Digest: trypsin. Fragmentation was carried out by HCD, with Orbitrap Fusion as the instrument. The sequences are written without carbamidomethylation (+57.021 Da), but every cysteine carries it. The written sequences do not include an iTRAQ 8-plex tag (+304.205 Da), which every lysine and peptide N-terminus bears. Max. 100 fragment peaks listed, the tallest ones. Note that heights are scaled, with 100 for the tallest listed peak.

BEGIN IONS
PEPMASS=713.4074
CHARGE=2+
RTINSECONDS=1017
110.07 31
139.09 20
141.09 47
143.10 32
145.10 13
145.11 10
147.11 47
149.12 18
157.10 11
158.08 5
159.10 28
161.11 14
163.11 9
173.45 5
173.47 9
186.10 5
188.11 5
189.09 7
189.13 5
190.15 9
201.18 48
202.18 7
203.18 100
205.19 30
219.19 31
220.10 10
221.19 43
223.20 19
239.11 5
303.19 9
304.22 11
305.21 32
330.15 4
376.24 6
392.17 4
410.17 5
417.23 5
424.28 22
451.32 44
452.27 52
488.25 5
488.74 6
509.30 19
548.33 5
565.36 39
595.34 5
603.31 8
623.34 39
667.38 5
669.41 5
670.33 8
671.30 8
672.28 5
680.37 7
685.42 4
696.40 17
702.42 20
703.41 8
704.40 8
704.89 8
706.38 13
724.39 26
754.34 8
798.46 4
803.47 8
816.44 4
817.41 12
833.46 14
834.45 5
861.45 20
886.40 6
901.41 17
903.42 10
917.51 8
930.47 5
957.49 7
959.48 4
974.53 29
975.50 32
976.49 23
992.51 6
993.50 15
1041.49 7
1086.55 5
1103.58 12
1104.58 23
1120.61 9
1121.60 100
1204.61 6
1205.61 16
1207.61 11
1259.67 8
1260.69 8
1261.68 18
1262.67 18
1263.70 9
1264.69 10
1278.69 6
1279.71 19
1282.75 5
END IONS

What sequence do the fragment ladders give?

For the precursor at m/z 713.4074 in charge state 2+, the neutral mass is 1424.800 Da.

y ions: C-terminus first, starting mass water plus a proton (19.018):
y1 451.32: +432.30 = K(+304.21)
y2 565.36: +114.04 = N
y3 702.42: +137.06 = H
y4 803.47: +101.05 = T
y5 917.51: +114.04 = N
y6 974.53: +57.02 = G
The last y ion falls 451.28 short of MH+, which corresponds to F with the terminal +304.21

Stepping through the b ions from the N-terminus, beginning from a proton (1.007):
b1 452.27: +451.26 = F with the terminal +304.21
b2 509.30: +57.03 = G
b3 623.34: +114.04 = N
b4 724.39: +101.05 = T
b5 861.45: +137.06 = H
b6 975.50: +114.05 = N
What remains between the final b ion and the whole peptide (MH+, less water)? 432.30 = K(+304.21)

The peptide matched here is FGNTHNK; its mass is calculated as 1424.799 Da.

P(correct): 0.99
Explained peaks: {"110.07": "imm. H", "424.28": "a1", "451.32": "y1", "452.27": "b1", "488.25": "b6++", "509.30": "b2", "548.33": "y2-NH3", "565.36": "y2", "595.34": "a3", "623.34": "b3", "696.40": "a4", "702.42": "y3", "704.40": "precursor-H2O++", "704.89": "precursor-NH3++", "706.38": "b4-H2O", "724.39": "b4", "803.47": "y4", "833.46": "a5", "861.45": "b5", "917.51": "y5", "957.49": "b6-H2O", "974.53": "y6", "975.50": "b6"}